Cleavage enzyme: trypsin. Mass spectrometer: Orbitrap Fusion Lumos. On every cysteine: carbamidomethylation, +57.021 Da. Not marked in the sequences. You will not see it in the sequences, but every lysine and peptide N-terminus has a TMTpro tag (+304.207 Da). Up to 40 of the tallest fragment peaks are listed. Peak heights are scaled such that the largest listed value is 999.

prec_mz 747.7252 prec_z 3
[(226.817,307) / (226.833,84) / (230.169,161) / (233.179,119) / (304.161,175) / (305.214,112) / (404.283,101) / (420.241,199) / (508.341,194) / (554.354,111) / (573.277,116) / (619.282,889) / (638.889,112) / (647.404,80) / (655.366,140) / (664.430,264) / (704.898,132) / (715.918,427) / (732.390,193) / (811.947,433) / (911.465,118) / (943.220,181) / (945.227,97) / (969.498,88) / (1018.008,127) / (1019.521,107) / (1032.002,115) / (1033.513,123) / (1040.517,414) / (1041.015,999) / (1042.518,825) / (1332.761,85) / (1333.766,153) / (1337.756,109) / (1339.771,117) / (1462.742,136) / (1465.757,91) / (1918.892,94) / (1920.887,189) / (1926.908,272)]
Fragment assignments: 304.161 -> y2 | 305.214 -> cleaved tag | 420.241 -> b1 | 619.282 -> y4 | 655.366 -> b6++ | 704.898 -> b7++ | 811.947 -> b9++ | 911.465 -> y12++ | 969.498 -> b11++
Call: DQAEKEVVDWET[Formyl]R
Posterior probability: 0.40
Lower-ranked matches: none close
Neutral mass: 2240.154 Da